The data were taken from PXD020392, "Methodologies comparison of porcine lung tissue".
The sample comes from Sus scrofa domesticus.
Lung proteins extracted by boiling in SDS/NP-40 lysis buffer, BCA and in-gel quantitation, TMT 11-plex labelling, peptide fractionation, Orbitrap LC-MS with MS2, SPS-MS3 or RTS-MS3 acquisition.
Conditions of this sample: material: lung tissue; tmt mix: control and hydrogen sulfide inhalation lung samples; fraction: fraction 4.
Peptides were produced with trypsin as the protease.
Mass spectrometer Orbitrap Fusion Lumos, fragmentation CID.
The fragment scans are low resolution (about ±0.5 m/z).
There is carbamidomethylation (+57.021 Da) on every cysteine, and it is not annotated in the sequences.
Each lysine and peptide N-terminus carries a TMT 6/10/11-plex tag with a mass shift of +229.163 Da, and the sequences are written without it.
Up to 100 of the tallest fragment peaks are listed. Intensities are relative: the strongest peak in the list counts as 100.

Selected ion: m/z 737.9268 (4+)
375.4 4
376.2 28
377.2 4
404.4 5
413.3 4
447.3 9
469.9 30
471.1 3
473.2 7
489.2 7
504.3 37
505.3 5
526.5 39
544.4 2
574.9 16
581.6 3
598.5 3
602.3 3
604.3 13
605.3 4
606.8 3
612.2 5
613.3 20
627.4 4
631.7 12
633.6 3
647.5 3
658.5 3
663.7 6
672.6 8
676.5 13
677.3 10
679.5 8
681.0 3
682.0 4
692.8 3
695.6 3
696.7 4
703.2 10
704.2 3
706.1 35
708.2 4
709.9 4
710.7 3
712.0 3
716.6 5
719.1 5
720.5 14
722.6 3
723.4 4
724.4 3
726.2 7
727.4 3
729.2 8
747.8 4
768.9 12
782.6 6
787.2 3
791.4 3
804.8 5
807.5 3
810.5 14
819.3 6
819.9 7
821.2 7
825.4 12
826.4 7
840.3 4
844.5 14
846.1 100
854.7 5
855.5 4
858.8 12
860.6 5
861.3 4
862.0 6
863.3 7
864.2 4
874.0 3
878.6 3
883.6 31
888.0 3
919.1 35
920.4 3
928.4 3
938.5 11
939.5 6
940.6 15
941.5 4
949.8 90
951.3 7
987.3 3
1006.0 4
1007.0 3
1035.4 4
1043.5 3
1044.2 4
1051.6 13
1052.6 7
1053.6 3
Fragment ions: y(1) (376.2) | y(2) (489.2) | y(3) (604.3) | y(5) (863.3) | y(13)++ (844.5) | y(15)++ (949.8) | b(6) (825.4) | b(7) (938.5) | b(7)++ (469.9) | b(8) (1051.6) | b(8)++ (526.5) | b(9)++ (574.9) | y(15)-H2O++ (940.6) | y(4) or y(10)++ (703.2) | y(1) M+1 (377.2) | y(3) M+1 (605.3) | b(6) M+1 (826.4) | y(5) M+1 (864.2) | b(7) M+1 (939.5) | b(8) M+1 (1052.6)
Match: IQAPSVILPLPGQSVDQLCVDLK - high, 99%
Modifications: only the fixed ones | Monoisotopic mass: 2947.6822 Da | Precursor error: -1.4 ppm | Intensity explained: 35% | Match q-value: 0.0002 | Neutral mass: 2947.678 Da